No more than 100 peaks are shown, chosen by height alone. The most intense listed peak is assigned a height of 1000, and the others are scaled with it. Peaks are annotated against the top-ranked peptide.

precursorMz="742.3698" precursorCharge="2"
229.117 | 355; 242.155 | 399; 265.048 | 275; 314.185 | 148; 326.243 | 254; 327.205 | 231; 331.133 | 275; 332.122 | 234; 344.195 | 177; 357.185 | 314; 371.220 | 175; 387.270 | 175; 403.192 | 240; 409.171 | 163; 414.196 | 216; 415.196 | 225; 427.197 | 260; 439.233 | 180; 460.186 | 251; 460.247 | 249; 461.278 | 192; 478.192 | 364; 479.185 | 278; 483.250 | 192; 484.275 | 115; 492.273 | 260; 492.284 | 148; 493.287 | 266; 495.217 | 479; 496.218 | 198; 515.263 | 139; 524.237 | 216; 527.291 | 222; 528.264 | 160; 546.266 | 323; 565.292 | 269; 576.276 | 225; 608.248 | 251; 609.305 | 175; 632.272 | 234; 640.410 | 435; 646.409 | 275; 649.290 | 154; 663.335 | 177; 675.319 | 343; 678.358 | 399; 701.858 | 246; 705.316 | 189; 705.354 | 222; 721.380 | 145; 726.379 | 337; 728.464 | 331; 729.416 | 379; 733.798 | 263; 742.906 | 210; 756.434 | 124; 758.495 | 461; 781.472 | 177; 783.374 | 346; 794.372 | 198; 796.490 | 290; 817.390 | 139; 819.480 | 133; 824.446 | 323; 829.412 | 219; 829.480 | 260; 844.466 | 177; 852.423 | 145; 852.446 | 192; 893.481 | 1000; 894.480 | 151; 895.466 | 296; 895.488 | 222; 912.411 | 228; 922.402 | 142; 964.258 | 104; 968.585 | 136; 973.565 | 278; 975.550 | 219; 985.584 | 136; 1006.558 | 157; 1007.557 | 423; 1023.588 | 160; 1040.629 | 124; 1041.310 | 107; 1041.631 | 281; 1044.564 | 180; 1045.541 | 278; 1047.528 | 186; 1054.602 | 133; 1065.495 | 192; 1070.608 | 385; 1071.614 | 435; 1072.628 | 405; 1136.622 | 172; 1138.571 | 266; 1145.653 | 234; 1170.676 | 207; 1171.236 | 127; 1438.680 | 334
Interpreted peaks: y4 495.217 | y6 +LI 721.380 | y8 +AT 893.481 | y9 +I 1006.558 | b4 478.192 | b3-H2O 332.122 | b4-H2O 460.186 | y4 isotope 496.218 | y8 isotope 894.480
Candidate peptides:
* DSFQIATLIC[+57.0215]STK (prob. 0.90)
Formula: C64H106N16O22S; Theoretical neutral mass: 1482.7388 Da; Cleavages seen: 4 of 12; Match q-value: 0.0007; Protein's organism: Mus musculus; Observed mass: 1482.725 Da

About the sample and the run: The origin of the sample is Mus musculus. Conditions of this sample: material: spleen macrophages; health: beta-thalassemia; genotype: Hbbth3/+ (heterozygous beta1/beta2 globin deletion). Digested with trypsin. Instrument of acquisition: timsTOF Pro 2.